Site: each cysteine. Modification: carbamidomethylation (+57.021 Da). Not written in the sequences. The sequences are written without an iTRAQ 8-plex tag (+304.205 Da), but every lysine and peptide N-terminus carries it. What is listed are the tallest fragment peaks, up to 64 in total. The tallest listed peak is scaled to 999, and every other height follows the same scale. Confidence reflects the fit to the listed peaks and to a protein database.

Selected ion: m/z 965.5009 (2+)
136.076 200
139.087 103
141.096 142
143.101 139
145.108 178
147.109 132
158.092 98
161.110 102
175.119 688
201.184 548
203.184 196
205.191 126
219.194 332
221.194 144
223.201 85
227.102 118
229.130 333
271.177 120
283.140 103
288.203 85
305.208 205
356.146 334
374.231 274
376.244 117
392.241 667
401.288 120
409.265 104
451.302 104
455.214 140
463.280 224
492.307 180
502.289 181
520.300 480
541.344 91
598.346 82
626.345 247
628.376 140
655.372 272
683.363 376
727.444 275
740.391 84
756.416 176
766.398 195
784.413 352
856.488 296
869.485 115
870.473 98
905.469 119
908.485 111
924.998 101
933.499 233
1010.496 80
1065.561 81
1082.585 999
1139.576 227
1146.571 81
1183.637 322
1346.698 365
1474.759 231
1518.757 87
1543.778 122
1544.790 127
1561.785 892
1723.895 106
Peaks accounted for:
y1 +R	175.119
y2 +L	288.203
y3 +I	401.288
y10	1146.571
b1 +S	392.241
b2 +Q	520.300
b3 +Y	683.363
b4 +T	784.413
b6 +PE	1010.496
y1-NH3	158.092
y2-NH3	271.177
y5-CH4SO	541.344
y6-CH4SO	628.376
y7-CH4SO	727.444
y8-CH4SO	856.488
y10-CH4SO	1082.585
b2-H2O	502.289
b4-H2O	766.398
a2	492.307
a3	655.372
a4	756.416
parent-CH4SO++	933.499
PEE internal	356.146
PEEV internal	455.214
imm. Y	136.076
Leading candidate: SQYTPEEVSGM(ox)ILR [high]
Modifications: oxidation on M11
Molecular formula: C76[13C]7H136N21[15N]O28S
Share of listed intensity explained: 48%
Backbone bonds with an ion: 8 of 13
Protein's organism: Phaeodactylum tricornutum

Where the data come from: The sample originates from Phaeodactylum tricornutum. The sample: material: cells. Digestion enzyme: trypsin. Instrument of acquisition: LTQ Orbitrap Velos.